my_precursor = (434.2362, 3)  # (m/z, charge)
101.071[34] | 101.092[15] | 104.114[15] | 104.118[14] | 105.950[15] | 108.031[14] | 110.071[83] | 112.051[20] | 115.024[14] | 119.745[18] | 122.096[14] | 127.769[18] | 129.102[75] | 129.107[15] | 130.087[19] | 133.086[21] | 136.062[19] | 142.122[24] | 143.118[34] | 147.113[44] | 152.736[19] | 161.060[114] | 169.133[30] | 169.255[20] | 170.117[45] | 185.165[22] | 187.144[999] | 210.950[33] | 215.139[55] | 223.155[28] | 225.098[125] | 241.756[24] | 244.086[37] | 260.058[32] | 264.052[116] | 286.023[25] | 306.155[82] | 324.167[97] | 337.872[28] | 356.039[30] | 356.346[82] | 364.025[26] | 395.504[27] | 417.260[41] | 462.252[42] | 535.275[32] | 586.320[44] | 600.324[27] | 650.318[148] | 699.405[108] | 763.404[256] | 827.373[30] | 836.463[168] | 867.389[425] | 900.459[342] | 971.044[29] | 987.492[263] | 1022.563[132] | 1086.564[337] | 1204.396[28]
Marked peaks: 187.14 (a2) | 900.46 (y7) | 1086.56 (y9) | 987.49 (y8) | 763.40 (y6) | 836.46 (y7-CH4SO) | 650.32 (y5) | 1022.56 (y9-CH4SO) | 225.10 (internal SH) | 699.41 (y6-CH4SO) | 324.17 (internal VSH) | 110.07 (imm. H) | 306.16 (internal VSH-H2O) | 129.10 (y1-H2O) | 215.14 (b2) | 147.11 (y1) | 586.32 (y5-CH4SO) | 535.28 (y9-NH3 2+) | 600.32 (y10 2+) | 130.09 (y1-NH3)
Sequence: TIVSHIENM[Oxidation]IK
Match confidence: confident, 99%
Alternative assignments: none in contention
Formula: C56H97N15O18S
Calculated mass: 1299.6857 Da
Share of listed intensity explained: 68%
Species: Exaiptasia diaphana
Measured neutral mass: 1299.687 Da
Order not shown by the fragments: E7-I10

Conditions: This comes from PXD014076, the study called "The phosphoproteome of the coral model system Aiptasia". Species of origin: Exaiptasia diaphana. Experimental condition: material: whole anemones; extract: TiO2 phosphopeptide enrichment after high pH fractionation. The protease here was trypsin. The software merged each recognised isotope cluster into one peak at charge 1.